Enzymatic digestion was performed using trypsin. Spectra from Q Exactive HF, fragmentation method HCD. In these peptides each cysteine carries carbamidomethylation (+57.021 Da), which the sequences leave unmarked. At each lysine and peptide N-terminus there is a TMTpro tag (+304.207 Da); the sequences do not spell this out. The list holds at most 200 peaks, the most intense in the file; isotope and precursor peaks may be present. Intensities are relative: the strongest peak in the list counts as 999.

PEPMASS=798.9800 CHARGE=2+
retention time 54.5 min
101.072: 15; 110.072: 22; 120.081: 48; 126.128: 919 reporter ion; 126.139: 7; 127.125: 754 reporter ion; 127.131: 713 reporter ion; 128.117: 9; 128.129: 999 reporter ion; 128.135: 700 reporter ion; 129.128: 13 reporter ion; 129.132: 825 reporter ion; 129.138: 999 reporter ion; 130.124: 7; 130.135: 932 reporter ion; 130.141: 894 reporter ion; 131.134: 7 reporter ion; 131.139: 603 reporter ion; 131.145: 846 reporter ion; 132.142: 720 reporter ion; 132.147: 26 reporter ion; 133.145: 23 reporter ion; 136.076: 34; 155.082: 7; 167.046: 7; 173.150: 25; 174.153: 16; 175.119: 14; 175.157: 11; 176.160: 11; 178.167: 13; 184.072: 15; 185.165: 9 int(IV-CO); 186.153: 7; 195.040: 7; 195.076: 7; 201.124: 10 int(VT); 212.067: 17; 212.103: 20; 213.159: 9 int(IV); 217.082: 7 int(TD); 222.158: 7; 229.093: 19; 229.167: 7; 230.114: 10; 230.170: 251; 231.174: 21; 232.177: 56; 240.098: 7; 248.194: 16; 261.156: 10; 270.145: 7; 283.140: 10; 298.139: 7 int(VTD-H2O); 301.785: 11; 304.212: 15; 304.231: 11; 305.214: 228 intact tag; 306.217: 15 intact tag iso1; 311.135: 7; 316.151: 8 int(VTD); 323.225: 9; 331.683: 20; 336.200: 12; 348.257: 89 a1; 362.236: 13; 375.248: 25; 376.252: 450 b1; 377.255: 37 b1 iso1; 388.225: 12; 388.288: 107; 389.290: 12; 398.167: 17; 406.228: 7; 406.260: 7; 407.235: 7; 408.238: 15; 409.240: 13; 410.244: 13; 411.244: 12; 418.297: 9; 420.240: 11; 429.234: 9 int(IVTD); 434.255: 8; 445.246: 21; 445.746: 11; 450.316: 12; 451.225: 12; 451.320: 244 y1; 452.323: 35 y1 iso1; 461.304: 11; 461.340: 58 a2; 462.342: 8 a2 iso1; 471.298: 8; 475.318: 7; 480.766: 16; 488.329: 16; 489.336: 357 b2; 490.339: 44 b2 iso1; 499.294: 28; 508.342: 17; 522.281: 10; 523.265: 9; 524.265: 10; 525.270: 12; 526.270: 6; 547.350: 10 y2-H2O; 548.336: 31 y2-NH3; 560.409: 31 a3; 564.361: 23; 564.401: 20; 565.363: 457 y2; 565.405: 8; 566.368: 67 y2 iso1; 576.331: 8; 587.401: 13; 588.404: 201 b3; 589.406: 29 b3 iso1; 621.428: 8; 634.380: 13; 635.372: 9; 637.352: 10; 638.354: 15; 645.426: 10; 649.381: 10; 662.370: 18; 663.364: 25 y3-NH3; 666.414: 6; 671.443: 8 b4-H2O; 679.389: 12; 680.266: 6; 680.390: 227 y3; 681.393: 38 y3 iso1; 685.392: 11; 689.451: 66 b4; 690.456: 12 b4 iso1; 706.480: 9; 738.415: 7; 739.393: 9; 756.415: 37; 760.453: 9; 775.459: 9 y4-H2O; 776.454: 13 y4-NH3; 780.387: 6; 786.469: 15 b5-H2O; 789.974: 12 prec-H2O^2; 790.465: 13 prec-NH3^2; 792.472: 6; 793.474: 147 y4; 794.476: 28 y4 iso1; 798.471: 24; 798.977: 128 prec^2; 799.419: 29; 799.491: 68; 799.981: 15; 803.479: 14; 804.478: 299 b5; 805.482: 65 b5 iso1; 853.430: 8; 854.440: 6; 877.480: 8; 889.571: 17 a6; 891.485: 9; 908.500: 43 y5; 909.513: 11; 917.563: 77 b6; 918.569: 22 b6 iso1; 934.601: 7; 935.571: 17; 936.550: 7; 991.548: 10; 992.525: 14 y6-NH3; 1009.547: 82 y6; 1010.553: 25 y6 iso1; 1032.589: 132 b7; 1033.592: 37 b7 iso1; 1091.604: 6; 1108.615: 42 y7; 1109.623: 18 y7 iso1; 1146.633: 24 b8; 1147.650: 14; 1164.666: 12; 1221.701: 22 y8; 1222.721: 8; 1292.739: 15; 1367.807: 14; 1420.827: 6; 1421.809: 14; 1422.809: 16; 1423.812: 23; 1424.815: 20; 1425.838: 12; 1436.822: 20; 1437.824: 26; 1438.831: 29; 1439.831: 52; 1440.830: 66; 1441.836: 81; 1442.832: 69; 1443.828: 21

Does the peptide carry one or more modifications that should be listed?
Yes; deamidation on N7.

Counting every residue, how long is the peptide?
9 residues.

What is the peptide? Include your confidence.
AIVTDLN(+0.98)NK [high]